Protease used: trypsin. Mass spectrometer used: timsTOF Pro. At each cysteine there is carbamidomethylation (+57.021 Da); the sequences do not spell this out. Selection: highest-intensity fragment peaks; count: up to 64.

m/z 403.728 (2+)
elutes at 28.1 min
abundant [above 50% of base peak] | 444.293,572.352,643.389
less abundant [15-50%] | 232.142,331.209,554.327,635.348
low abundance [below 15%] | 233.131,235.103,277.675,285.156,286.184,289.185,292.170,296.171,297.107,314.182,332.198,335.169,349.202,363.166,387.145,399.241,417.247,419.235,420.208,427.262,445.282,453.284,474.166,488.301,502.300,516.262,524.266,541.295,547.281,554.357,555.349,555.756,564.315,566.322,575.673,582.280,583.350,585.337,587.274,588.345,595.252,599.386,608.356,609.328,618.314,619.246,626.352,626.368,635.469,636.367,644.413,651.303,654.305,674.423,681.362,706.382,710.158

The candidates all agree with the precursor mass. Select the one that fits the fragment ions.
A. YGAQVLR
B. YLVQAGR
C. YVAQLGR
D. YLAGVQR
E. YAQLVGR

E; YAQLVGR. Ion types: b and y; matched: 1 for A, 2 for B, 2 for C, 1 for D and 6 for E.

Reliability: high
Assigned peaks:
y2 232.142
y3 331.209
y4 444.293
y5 572.352
y6 643.389
b3 363.166
y3-NH3 314.182
y4-NH3 427.262
y6-NH3 626.368
a3 335.169